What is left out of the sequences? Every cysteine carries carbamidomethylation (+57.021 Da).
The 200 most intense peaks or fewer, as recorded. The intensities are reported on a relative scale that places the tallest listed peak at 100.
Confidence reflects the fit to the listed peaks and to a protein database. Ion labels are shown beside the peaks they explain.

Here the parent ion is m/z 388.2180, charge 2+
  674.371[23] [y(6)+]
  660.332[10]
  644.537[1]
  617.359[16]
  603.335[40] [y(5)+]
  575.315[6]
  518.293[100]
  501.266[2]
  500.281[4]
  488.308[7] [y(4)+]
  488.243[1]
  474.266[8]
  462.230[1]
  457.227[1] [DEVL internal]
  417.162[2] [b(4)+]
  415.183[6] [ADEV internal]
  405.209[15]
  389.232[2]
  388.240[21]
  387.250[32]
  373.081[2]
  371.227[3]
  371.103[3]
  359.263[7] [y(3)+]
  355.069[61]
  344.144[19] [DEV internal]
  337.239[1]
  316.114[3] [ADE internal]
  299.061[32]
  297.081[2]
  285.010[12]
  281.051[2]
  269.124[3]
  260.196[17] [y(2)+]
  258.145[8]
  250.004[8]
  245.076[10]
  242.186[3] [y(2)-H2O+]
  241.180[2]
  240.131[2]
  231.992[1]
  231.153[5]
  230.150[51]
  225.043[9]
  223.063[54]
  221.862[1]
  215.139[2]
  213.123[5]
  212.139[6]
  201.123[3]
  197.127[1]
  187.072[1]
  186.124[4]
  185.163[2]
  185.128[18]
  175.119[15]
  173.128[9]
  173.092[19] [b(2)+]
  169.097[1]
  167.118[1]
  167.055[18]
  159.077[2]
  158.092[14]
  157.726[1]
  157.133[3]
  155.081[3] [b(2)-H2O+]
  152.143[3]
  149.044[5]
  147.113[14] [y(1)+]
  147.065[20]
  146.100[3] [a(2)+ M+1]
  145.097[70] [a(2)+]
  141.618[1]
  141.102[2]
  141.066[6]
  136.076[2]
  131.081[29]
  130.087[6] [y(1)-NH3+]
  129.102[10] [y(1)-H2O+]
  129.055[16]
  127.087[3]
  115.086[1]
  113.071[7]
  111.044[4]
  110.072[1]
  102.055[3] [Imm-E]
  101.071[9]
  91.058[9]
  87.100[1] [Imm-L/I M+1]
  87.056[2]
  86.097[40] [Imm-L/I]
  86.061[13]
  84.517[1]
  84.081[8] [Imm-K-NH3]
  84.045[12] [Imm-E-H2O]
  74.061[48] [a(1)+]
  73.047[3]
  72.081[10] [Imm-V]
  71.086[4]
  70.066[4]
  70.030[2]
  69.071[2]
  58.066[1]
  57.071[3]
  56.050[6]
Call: TADEVLK, 0.90
Monoisotopic mass: 774.4123 Da | Precursor mass error: +11.7 ppm | Intensity explained: 33% | Bonds covered: 6 of 6 | Source protein: Outer membrane protein assembly factor BamB, contains PQQ-like beta-propeller repeat (SAMN05444388_103221, A0A1M5KWL2) | Protein positions: 17-23 | Residues whose order the peaks leave open: none

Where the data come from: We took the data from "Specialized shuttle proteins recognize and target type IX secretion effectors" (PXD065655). The sample was prepared from Flavobacterium johnsoniae. Recorded for this sample: strain: CJ1827 (streptomycin-resistant derivative of ATCC 17061); material: cell lysate; medium: Casitone Yeast Extract (CYE); extract: anti-GFP co-immunoprecipitation after DSSO cross-linking. Cleaved with trypsin. Which instrument? Q Exactive Plus. Processing: isotope clusters collapsed and converted to charge 1; other peaks left as measured.